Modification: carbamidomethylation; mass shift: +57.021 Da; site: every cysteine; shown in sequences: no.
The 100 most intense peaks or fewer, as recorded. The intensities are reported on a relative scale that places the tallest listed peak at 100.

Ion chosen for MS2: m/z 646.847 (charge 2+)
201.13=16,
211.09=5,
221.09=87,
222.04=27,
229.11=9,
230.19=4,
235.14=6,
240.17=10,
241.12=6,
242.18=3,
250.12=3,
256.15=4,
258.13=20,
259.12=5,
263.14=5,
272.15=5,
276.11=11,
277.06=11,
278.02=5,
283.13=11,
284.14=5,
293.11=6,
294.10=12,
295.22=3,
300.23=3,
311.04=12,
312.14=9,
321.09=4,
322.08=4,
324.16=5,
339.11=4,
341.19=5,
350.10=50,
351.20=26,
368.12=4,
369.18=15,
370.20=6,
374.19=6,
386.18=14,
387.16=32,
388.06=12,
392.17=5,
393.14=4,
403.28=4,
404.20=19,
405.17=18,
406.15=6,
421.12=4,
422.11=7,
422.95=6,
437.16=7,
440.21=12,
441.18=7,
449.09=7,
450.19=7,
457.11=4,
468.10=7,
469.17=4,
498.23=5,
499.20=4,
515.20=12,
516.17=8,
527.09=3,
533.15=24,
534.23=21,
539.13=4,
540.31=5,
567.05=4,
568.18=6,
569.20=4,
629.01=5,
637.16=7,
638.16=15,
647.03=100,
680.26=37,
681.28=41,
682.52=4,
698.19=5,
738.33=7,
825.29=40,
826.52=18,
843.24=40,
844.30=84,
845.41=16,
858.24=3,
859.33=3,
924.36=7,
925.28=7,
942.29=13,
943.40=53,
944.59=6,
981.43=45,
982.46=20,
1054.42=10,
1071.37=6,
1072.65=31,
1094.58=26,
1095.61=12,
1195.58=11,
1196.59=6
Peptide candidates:
1. PTIGVSTAEVYR | firm
Modifications: none
Chemical formula: C57H93N15O19
Intensity explained: 18%
Backbone bonds with an ion: 8 of 11
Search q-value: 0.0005
Source protein: 4-diphosphocytidyl-2-C-methyl-D-erythritol kinase (ispE, P37550)
Location: 171-182
Measured neutral mass: 1291.679 Da
Order taken from the database: A8-E9, V10-R12
Fragment assignments: b3-H2O at 294.10, y2-NH3 at 321.09, a4 at 341.19, b4 at 369.18, y3 at 437.16, a5 at 440.21, b5-H2O at 450.19, b5 at 468.10, y5 at 637.16, y6 at 738.33, y7 at 825.29, y8 at 924.36, y9 at 981.43, y9 isotope at 982.46, y10 at 1094.58, y10 isotope at 1095.61, y11 at 1195.58, y11 isotope at 1196.59

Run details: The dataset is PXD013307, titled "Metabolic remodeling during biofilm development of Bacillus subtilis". Sample organism: Bacillus subtilis subsp. subtilis NCIB 3610 = ATCC 6051 = DSM 10. Conditions of this sample: strain: NCIB 3610; material: pellicle biofilm cells; time: 32 h. Protein cleavage by trypsin. Which fragmentation method? HCD. Fragments were measured at unit resolution, so match them within 0.5 m/z.